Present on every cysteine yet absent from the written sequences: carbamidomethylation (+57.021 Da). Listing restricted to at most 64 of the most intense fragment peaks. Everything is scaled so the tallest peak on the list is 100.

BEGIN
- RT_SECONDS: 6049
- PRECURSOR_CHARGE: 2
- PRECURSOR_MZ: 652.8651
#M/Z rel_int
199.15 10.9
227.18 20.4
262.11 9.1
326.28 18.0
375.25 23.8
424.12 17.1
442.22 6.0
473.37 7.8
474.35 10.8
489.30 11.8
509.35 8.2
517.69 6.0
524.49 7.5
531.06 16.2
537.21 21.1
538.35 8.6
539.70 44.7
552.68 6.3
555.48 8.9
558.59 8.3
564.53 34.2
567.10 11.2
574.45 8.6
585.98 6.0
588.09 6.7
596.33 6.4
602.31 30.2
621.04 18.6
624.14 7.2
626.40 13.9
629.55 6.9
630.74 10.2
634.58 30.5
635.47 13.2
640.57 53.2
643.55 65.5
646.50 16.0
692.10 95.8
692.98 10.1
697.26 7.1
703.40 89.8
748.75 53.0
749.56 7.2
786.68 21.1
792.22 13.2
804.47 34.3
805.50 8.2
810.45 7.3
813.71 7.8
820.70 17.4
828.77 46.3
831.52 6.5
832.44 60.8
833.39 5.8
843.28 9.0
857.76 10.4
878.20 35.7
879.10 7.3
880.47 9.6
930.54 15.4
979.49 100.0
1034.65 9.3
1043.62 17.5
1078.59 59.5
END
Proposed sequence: LIVFEGN(+0.98)GVISR (98%)
Modifications: deamidation on N7 | Elemental formula: C59H97N15O18 | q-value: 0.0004 | Protein: Uncharacterized ABC transporter ATP-binding protein YfmR (yfmR, O06476) | Position in protein: 507-518
Annotation: 199.15 [a2]; 227.18 [b2]; 262.11 [y2]; 326.28 [b3]; 375.25 [y3]; 473.37 [b4]; 474.35 [y4]; 539.70 [y10²⁺]; 574.45 [a5]; 596.33 [y11²⁺]; 602.31 [b5]; 643.55 [prec-H2O²⁺]; 646.50 [y6]; 703.40 [y7]; 831.52 [b8]; 832.44 [y8]; 833.39 [y8 M+1]; 930.54 [b9]; 979.49 [y9]; 1043.62 [b10]; 1078.59 [y10]

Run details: The origin of the sample is Bacillus subtilis subsp. subtilis str. 168. Experimental condition: strain: 168 trp+; material: cells; extract: trypsin digest; method: LTQ Orbitrap Elite, CID. Peptides were generated by digestion with trypsin. The technique used to fragment the peptides was CID. Fragment m/z values are accurate only to about 0.5.